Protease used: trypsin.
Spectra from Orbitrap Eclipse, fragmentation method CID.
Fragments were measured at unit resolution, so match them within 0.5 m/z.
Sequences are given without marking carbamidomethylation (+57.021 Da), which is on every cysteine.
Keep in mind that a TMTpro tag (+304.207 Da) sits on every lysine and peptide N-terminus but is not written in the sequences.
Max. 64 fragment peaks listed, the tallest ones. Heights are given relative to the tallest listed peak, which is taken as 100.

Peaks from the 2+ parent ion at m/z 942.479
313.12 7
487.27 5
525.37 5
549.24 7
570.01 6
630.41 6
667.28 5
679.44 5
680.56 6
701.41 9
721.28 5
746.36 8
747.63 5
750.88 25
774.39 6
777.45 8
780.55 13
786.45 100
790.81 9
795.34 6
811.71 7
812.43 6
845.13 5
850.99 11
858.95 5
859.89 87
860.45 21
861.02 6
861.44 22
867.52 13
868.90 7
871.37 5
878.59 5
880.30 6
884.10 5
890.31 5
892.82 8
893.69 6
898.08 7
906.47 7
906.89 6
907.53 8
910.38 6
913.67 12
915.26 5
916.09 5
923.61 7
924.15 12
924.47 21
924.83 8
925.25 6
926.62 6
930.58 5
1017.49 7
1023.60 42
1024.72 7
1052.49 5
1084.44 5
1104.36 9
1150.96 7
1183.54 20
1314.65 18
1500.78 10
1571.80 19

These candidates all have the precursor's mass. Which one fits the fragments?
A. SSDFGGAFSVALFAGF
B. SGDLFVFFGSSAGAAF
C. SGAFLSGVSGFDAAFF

It's C: SGAFLSGVSGFDAAFF.

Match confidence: 99%
Fragment assignments:
y2	313.12
b4	667.28
y7	774.39
b5	780.55
y8	861.44
b6	867.52
b7-H2O	906.47
b7-NH3	907.53
b7	924.47
y10	1017.49
b8	1023.60
b8 isotope	1024.72
y11	1104.36
b11	1314.65
b13	1500.78
b14	1571.80